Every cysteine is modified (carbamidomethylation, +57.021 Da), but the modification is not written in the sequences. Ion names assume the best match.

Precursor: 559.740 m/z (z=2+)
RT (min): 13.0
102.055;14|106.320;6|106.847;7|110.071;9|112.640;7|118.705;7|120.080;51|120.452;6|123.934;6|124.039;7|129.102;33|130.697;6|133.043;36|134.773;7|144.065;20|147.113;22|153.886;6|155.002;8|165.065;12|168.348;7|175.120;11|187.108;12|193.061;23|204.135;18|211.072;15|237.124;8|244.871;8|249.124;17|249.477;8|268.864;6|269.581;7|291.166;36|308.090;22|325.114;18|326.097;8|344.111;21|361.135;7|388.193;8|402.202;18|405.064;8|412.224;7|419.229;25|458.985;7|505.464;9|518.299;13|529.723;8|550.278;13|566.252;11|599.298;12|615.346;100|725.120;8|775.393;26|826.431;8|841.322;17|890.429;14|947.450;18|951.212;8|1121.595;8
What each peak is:
- 102.055: Imm-E
- 129.102: y1-H2O
- 133.043: Imm-C(cam)
- 144.065: a1
- 147.113: y1
- 187.108: y2-NH3
- 204.135: y2
- 211.072: b2-H2O
- 291.166: y3
- 326.097: b3-H2O
- 344.111: b3
- 388.193: y7^2+
- 402.202: y4-NH3
- 419.229: y4
- 518.299: y5
- 615.346: y6
ID: (ac)-EGDCPVQSGK
Estimated probability: 0.99
Modified residues: acetylation on the N-terminus
Molecular formula: C44H71N13O19S
Explained intensity: 46%
Protein match: Kininogen-1 (KNG1, P01042)
Location: 80-89
Taxon: Homo sapiens
Neutral mass: 1117.465 Da

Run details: Sample source (organism): Homo sapiens. Protease used: trypsin. Fragmentation technique: HCD.